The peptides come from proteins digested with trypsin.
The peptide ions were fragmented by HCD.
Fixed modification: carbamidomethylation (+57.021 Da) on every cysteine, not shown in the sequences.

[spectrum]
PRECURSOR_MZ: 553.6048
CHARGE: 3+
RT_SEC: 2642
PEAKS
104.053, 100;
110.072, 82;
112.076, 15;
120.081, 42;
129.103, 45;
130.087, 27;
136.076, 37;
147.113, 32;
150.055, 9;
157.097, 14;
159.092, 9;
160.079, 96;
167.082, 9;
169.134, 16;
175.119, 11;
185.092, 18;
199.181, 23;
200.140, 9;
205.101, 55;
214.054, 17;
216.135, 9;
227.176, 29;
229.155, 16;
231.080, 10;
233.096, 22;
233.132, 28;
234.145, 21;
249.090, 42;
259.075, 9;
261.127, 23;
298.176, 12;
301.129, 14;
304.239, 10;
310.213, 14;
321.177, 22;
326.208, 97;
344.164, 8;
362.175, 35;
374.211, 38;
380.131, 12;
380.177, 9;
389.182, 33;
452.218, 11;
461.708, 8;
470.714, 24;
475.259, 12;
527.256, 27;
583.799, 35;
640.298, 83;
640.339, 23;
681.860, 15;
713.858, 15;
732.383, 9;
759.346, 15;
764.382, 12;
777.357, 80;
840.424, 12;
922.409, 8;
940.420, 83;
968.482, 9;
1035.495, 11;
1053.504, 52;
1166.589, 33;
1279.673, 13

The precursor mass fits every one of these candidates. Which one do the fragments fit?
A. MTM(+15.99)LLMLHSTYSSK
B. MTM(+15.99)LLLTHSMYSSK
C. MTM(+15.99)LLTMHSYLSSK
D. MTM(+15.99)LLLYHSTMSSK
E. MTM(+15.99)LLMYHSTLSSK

Answer: D

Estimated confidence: good, 95%
Close rivals: M(+15.99)TMLLLYHSTMSSK (speculative, 5%)
Fragment ions (first sequence): 104.053 imm M | 640.298 y6 | 940.420 y8 | 110.072 imm H | 777.357 y7 | 205.101 a2 | 1053.504 y9 | 129.103 y1-18 | 249.090 internal TM(+15.99) | 374.211 internal M(+15.99)LL | 136.076 imm Y | 362.175 internal TM(+15.99)L | 583.799 y10(2+) | 1166.589 y10 | 389.182 y7(2+) | 147.113 y1 | 227.176 internal LL | 233.132 internal M(+15.99)L-28 | 527.256 y9(2+) | 130.087 y1-17 | 470.714 y8(2+) | 261.127 internal M(+15.99)L | 640.339 y11(2+) | 199.181 internal LL-28 | 233.096 b2 | 321.177 y3 | 234.145 y2 | 681.860 y12-64(2+) | 759.346 y7-18 | 713.858 y12(2+) | 301.129 internal YH | 1279.673 y11 | 380.131 b3 | 764.382 y13(2+) | 475.259 internal TM(+15.99)LL | 1035.495 y9-18 | 452.218 y4 | 231.080 internal TM(+15.99)-18 | 380.177 y7-18(2+) | 216.135 y2-18 | 732.383 y13-64(2+) | 344.164 internal TM(+15.99)L-18 | 922.409 y8-18 | 461.708 y8-18(2+)